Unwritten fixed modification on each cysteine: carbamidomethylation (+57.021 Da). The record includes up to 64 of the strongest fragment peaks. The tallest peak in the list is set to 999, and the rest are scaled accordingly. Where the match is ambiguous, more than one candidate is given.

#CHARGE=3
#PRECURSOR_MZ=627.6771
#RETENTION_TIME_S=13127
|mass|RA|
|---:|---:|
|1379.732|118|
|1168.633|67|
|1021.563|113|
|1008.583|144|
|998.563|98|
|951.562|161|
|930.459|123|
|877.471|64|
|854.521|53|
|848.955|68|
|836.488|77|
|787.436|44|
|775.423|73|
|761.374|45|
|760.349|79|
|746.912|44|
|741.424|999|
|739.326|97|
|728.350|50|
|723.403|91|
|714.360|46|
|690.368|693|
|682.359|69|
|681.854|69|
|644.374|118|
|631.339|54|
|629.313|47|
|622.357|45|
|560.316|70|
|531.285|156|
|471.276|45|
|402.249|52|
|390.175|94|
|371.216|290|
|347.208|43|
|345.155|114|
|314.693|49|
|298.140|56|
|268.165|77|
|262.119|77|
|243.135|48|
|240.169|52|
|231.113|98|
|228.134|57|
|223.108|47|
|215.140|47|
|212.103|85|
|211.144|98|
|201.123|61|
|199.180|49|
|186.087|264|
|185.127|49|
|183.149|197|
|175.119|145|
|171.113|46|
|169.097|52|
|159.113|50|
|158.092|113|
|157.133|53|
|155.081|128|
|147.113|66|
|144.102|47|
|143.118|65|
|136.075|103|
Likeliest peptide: VSEIEAMLGPLPLEVQR
Posterior probability: 99%
Close rivals: none close
Modifications: none | Mass error: +0.9 ppm | Order not shown by the fragments: V1-A6, P10-L11, V15-Q16
Annotated peaks: 143.118 int LG-CO, 155.081 int GP, 158.092 y1-NH3, 159.113 a2, 169.097 b2-H2O, 171.113 int LG, 175.119 y1, 183.149 int PL-CO, 211.144 int PL, 215.140 int EI-CO, 228.134 int VQ, 243.135 int EI, 268.165 int LGP, 298.140 b3-H2O, 371.216 y6(2+), 402.249 y3, 531.285 y4, 629.313 b6, 644.374 y5, 741.424 y6, 760.349 b7, 930.459 b9, 951.562 y8, 1008.583 y9

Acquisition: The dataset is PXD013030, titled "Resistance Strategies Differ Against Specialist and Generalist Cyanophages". Sample conditions: organism: Synechococcus; treatment: uninfected. Digestion enzyme: trypsin. Instrument: Q Exactive; fragmentation: HCD.